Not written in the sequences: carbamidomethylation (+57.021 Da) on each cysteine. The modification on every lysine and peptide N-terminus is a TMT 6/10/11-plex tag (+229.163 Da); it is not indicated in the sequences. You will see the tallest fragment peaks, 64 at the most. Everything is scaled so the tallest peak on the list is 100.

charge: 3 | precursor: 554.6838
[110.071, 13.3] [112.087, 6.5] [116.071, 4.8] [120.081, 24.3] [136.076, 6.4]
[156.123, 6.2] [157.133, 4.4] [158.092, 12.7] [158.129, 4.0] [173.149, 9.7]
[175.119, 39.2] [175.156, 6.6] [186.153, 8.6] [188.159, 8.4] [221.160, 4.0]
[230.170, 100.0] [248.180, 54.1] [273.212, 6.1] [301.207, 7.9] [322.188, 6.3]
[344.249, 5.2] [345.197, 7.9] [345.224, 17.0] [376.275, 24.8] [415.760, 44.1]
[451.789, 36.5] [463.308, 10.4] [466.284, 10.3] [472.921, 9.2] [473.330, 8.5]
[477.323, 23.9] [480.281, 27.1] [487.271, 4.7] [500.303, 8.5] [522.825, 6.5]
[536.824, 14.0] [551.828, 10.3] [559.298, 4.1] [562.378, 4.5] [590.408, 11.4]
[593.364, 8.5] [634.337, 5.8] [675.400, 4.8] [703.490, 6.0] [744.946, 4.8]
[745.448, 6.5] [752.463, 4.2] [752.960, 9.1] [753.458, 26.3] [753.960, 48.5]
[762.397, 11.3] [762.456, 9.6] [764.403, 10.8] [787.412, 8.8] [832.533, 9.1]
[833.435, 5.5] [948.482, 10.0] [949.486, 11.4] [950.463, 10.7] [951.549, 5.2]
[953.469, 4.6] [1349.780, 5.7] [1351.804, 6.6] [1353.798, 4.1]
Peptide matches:
1. KQDELITK, 99%
Modified residues: only the fixed ones
Formula: C66[13C]12H135N14[15N]3O21
Theoretical neutral mass: 1661.0332 Da
Error: -2.2 ppm
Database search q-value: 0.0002
Protein: Golgin subfamily A member 4 (si:ch211-14a17.10, A0A669CZR7)
Species: Oreochromis niloticus
Precursor neutral mass: 1661.030 Da
Order not fixed by the main ion series: K1-D3
Fragment annotation:
whole tag 230.170
b3^2 415.760
b4^2 480.281
y1 376.275
y2 477.323
b5^2 536.824
y3 590.408
y5 832.533
b6^2 593.364
y4 703.490

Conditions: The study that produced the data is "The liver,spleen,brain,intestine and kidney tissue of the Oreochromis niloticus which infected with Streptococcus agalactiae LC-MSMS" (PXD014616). The sample was obtained from Oreochromis niloticus niloticus. Conditions of this sample: fraction: 10. The digest was prepared with trypsin. Data were collected with HCD fragmentation on Q Exactive.